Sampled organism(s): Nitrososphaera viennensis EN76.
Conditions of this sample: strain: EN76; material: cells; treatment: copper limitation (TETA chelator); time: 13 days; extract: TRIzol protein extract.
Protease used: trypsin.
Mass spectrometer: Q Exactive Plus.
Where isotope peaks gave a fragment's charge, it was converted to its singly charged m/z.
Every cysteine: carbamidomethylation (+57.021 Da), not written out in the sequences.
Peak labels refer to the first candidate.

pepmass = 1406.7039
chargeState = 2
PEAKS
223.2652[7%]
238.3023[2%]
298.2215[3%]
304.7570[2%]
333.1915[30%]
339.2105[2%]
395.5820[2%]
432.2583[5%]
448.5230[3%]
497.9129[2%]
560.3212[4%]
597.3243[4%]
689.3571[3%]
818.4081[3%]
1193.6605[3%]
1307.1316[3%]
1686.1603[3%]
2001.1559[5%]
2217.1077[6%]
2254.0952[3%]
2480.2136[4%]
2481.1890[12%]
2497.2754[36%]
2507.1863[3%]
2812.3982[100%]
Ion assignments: 2812.40 -> precursor+ | 2497.28 -> y21+ | 333.19 -> y2+ | 432.26 -> y3+ | 597.32 -> b6+ | 2480.21 -> b22+ | 560.32 -> y4+ | 689.36 -> y5+ | 818.41 -> y6+
Best match: TVDPLAGSYYVERLTSEIEEQVWK (0.90)
Elemental formula: C127H194N30O42
Calculated monoisotopic mass: 2811.3967 Da
Precursor mass error: -1.2 ppm
Bonds covered: 7 of 23
Protein: Methylmalonyl-CoA mutase, large subunit (mut, A0A060HUM7)
Residues the ladder does not order: T1-D3, P4-A6, G7-I18, W23-K24